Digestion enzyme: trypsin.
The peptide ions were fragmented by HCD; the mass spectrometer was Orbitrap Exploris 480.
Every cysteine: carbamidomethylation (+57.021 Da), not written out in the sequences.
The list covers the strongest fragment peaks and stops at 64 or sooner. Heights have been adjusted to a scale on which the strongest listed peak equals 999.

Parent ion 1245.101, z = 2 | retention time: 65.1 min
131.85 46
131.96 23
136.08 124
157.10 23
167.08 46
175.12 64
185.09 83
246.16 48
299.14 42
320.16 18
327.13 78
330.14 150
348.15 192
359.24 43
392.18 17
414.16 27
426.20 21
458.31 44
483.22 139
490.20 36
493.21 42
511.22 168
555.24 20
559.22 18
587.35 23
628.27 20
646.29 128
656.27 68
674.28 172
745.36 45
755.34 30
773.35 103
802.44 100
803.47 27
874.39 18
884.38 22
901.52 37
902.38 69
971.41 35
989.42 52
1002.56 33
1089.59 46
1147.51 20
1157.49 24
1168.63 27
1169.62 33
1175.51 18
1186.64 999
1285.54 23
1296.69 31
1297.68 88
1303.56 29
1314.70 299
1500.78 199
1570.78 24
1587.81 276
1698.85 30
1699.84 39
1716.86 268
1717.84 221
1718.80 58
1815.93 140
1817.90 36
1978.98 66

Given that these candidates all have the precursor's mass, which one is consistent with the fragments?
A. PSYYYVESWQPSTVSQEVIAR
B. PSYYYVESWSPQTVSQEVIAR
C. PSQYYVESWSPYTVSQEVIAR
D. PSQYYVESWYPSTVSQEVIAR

A fits best.

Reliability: 0.99
Fragment annotation:
1186.64 → y11+
1314.70 → y12+
1587.81 → y14+
1716.86 → y15+
1500.78 → y13+
348.15 → b3+
674.28 → b5+
511.22 → b4+
330.14 → b3-H2O+
1815.93 → y16+
483.22 → a4+
646.29 → a5+
136.08 → immonium Y
773.35 → b6+
802.44 → y7+
1297.68 → y12-NH3+
185.09 → b2+
327.13 → int. YY
656.27 → b5-H2O+
1978.98 → y17+
175.12 → y1+
989.42 → b8+
246.16 → y2+
1089.59 → y10+
167.08 → b2-H2O+
745.36 → a6+
458.31 → y4+
359.24 → y3+
299.14 → int. YY-CO
493.21 → b4-H2O+
1699.84 → y15-NH3+
901.52 → y8+
490.20 → int. YYY
971.41 → b8-H2O+
1169.62 → y11-NH3+
1002.56 → y9+
1296.69 → y12-H2O+
755.34 → b6-H2O+
1698.85 → y15-H2O+
1303.56 → b10+
414.16 → int. SYY
1168.63 → y11-H2O+
1570.78 → y14-NH3+
1157.49 → b9-H2O+
157.10 → a2+
1285.54 → b10-H2O+
587.35 → y5+
884.38 → b7-H2O+
426.20 → int. YYV
555.24 → int. YYVE
1147.51 → a9+
320.16 → a3+
1175.51 → b9+
392.18 → int. YVE